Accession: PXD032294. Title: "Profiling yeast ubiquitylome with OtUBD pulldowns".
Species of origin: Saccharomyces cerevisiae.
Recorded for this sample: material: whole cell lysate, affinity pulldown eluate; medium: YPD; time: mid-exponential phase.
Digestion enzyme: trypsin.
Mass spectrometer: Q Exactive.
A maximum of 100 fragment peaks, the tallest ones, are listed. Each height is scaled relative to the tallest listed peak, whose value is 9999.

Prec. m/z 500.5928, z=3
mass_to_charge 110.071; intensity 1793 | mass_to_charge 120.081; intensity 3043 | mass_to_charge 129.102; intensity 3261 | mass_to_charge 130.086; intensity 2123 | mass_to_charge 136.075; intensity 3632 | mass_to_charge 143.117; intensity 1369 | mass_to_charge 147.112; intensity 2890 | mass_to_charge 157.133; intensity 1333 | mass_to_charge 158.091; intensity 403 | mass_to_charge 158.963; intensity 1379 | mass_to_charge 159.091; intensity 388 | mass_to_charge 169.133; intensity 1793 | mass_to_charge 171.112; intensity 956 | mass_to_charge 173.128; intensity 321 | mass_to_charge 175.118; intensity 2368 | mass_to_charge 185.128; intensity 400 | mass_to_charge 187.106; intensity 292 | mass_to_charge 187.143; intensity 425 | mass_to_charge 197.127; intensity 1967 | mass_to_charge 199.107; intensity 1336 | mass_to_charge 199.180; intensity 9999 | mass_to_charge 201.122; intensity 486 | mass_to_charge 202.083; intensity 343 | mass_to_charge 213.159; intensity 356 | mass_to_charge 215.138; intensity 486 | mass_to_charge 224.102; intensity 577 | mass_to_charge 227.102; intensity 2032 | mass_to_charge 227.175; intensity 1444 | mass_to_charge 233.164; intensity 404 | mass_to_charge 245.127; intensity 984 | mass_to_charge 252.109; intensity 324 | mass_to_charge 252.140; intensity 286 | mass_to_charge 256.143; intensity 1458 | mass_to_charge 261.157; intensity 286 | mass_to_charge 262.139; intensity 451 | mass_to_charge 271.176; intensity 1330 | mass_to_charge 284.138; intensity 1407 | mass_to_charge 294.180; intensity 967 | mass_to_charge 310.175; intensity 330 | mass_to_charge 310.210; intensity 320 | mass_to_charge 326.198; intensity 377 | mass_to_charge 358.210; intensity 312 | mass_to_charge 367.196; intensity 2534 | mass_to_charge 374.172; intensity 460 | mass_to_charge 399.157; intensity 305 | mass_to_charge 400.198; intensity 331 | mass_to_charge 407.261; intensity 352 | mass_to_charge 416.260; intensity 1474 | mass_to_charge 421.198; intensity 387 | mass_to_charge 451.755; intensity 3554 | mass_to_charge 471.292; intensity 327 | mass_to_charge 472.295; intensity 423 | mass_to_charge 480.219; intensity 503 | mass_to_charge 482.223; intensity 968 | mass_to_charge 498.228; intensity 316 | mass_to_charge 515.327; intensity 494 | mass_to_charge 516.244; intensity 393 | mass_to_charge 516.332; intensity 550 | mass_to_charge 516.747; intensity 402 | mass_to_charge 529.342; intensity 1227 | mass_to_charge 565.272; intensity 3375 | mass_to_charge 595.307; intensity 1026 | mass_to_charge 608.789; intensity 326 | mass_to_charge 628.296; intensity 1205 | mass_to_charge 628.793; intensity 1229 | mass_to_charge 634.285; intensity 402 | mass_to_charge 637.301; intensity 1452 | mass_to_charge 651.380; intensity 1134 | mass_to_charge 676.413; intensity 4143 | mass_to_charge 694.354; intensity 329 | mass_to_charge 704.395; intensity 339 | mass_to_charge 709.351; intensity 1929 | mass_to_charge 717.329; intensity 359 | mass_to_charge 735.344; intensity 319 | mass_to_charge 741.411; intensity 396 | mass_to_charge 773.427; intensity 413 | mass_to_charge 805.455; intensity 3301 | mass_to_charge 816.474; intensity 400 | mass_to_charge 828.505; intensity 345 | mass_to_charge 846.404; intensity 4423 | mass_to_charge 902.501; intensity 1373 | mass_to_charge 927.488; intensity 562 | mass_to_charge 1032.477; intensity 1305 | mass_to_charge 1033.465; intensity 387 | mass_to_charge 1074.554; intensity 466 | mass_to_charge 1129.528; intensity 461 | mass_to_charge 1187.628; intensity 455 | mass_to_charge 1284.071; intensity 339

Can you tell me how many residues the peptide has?
The peptide is 13 residues long.

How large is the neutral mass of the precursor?
From (m/z − 1.00728) × 3 we get 1498.757 Da.

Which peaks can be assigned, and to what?
Imm-H 110.071, y1-H2O 129.102, y1-NH3 130.086, Imm-Y 136.075, internal LG-CO 143.117, y1 147.112, Imm-W 159.091, internal LG 171.112, a2 199.180, b2 227.175, internal HN 252.109, internal PW-CO 256.143, internal PW 284.138, y2 310.175, y3 367.196, internal PWH 421.198, internal HNID 480.219, y4 482.223, y8(2+) 516.747, y9(2+) 565.272, y5 595.307, y10(2+) 608.789, y11-H2O(2+) 628.296, y11-H2O(2+) M+1 628.793, y11(2+) 637.301, y6 709.351, y7 846.404, y8 1032.477, y9 1129.528

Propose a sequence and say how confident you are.
LLGSPWHNIDGYK
Probability correct: 99%

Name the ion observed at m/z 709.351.
mz=709.351; ion=y6; description=the last 6 residues (NIDGYK), charge 1+

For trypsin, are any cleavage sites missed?
Missed sites: 0.

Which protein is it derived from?
3-keto-steroid reductase ERG27 (ERG27, Q12452), residues 261 to 273.

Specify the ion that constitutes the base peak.
The annotation at m/z 199.180 is a2, which stands for the first 2 residues (LL), charge 1+, minus CO.